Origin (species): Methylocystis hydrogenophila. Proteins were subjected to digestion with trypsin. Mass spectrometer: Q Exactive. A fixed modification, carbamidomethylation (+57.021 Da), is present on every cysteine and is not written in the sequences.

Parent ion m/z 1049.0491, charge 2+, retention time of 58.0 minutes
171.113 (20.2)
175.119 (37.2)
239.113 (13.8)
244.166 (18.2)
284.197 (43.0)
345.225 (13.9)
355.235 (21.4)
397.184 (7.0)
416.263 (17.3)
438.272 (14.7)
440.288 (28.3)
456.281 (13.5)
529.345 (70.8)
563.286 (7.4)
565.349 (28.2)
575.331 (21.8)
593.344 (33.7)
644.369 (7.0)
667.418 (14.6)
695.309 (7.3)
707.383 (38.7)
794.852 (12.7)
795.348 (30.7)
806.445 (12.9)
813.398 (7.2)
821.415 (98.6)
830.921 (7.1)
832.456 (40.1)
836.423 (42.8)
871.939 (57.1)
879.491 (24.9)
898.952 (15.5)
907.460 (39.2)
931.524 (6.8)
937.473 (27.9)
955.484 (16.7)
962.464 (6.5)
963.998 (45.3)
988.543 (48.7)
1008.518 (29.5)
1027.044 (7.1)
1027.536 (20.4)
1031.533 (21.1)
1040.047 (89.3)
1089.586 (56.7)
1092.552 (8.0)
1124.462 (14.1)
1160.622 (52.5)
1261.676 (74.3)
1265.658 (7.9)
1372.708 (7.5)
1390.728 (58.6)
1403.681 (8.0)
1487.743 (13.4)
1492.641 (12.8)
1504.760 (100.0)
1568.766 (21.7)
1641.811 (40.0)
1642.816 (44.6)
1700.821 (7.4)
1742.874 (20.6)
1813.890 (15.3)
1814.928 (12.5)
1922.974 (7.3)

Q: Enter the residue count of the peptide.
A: 21 residues long.

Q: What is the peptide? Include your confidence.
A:
1. AVLATHNETATGVTSDIAAVR [near certain, 99%]

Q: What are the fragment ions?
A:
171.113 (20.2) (b2)
175.119 (37.2) (y1)
239.113 (13.8) (internal TH)
244.166 (18.2) (?)
284.197 (43.0) (b3)
345.225 (13.9) (y3)
355.235 (21.4) (b4)
397.184 (7.0) (?)
416.263 (17.3) (y4)
438.272 (14.7) (b5-H2O)
440.288 (28.3) (?)
456.281 (13.5) (b5)
529.345 (70.8) (y5)
563.286 (7.4) (?)
565.349 (28.2) (a6)
575.331 (21.8) (b6-H2O)
593.344 (33.7) (b6)
644.369 (7.0) (y6)
667.418 (14.6) (?)
695.309 (7.3) (?)
707.383 (38.7) (b7)
794.852 (12.7) (?)
795.348 (30.7) (?)
806.445 (12.9) (?)
813.398 (7.2) (?)
821.415 (98.6) (y16 2+)
830.921 (7.1) (?)
832.456 (40.1) (y8)
836.423 (42.8) (b8)
871.939 (57.1) (y17 2+)
879.491 (24.9) (?)
898.952 (15.5) (y18-NH3 2+)
907.460 (39.2) (y18 2+)
931.524 (6.8) (y9)
937.473 (27.9) (b9)
955.484 (16.7) (y19-NH3 2+)
962.464 (6.5) (?)
963.998 (45.3) (y19 2+)
988.543 (48.7) (y10)
1008.518 (29.5) (b10)
1027.044 (7.1) (?)
1027.536 (20.4) (?)
1031.533 (21.1) (?)
1040.047 (89.3) (parent-H2O 2+)
1089.586 (56.7) (y11)
1092.552 (8.0) (?)
1124.462 (14.1) (?)
1160.622 (52.5) (y12)
1261.676 (74.3) (y13)
1265.658 (7.9) (b13)
1372.708 (7.5) (y14-H2O)
1390.728 (58.6) (y14)
1403.681 (8.0) (?)
1487.743 (13.4) (y15-NH3)
1492.641 (12.8) (?)
1504.760 (100.0) (y15)
1568.766 (21.7) (b16)
1641.811 (40.0) (y16)
1642.816 (44.6) (y16 M+1)
1700.821 (7.4) (?)
1742.874 (20.6) (y17)
1813.890 (15.3) (y18)
1814.928 (12.5) (?)
1922.974 (7.3) (b20)

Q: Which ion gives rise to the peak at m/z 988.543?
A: What appears at m/z 988.543 is y10, namely the last 10 residues (GVTSDIAAVR), charge 1+.

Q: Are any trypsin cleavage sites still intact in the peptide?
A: Zero.

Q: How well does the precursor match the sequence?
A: Theoretical m/z = 1049.0504, thus error = -1.2 ppm.